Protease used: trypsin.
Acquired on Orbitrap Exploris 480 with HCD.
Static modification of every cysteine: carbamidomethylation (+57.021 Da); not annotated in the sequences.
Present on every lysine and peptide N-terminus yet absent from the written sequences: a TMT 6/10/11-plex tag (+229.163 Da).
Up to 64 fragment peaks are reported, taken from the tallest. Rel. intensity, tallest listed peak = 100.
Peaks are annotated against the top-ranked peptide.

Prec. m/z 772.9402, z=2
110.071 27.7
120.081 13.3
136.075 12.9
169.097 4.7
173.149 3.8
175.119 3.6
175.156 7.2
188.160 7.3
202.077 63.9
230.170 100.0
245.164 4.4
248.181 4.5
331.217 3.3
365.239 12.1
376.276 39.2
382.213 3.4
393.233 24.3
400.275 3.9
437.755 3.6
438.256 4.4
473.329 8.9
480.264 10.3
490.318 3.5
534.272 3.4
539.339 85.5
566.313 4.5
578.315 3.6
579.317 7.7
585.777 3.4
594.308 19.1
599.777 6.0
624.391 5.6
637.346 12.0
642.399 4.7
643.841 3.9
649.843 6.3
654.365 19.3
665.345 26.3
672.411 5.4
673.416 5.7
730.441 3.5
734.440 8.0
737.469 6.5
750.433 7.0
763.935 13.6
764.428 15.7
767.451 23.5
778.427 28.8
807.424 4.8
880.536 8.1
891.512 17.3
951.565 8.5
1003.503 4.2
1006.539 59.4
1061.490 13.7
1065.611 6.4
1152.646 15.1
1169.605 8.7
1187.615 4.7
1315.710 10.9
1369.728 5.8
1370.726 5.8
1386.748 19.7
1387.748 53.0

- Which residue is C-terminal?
  K, that is, lysine.

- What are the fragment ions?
  376.276 is y1 | 539.339 is y2 | 654.365 is y3 | 767.451 is y4 | 880.536 is y5 | 951.565 is y6 | 1065.611 is y7 | 1152.646 is y8 | 393.233 is b1 | 480.264 is b2 | 594.308 is b3 | 665.345 is b4 | 778.427 is b5 | 891.512 is b6 | 1006.539 is b7 | 1169.605 is b8 | 365.239 is a1 | 566.313 is a3 | 637.346 is a4 | 750.433 is a5 | 763.935 is p-H2O^2+ | 764.428 is p-NH3^2+ | 136.075 is imm(Y) | 230.170 is whole tag

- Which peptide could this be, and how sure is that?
  YSNALLDYK
Chance of being right: 0.99

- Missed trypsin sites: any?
  The peptide contains none.

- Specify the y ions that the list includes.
  y1, y2, y3, y4, y5, y6, y7 and y8.

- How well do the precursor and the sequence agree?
  Theory gives m/z 772.9399; the error is then +0.4 ppm.